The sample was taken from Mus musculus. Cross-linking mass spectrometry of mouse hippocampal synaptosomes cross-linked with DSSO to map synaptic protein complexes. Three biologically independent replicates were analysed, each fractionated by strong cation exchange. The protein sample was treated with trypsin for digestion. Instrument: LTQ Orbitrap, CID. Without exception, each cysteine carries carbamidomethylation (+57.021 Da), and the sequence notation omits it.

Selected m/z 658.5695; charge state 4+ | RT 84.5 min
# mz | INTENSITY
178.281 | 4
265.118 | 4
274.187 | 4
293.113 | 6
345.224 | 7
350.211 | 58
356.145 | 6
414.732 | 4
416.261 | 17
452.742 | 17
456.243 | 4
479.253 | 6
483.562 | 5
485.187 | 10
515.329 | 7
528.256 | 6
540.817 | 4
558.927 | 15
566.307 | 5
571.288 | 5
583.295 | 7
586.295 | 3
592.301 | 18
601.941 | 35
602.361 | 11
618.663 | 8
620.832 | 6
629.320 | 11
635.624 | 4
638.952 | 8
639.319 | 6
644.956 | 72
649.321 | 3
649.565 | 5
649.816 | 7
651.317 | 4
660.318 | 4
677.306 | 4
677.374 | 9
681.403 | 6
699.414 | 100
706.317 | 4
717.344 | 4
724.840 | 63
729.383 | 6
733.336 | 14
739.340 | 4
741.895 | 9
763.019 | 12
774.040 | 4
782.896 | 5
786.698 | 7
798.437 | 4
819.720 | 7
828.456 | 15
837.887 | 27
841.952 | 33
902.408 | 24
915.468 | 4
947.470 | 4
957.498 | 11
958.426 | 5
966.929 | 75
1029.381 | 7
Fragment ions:
mz,ion
699.414,y7
966.929,b17^2
644.956,b17^3
724.840,b13^2
350.211,y7^2
601.941,b16^3
837.887,b15^2
902.408,b16^2
592.301,y11^2
416.261,y4
452.742,b7^2
828.456,y8
558.927,b15^3
763.019,b21^3
957.498,y9
602.361,y6
485.187,int EPEE
515.329,y5
819.720,b23^3
583.295,y11-H2O^2
345.224,y3
786.698,b22^3
479.253,y9^2
356.145,int EPE
681.403,y7-H2O
483.562,b13^3
571.288,y21^4
739.340,b20^3
706.317,b19^3
414.732,y8^2
274.187,y2
660.318,b12^2
677.306,b18^3
651.317,b12-H2O^2
Sequence: HPDRWIVPGGGM(ox)EPEEEPSVAAVR - almost certain
Share of listed intensity explained: 77% | Bond coverage: 13 of 23 | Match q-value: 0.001 | Measured neutral mass: 2630.249 Da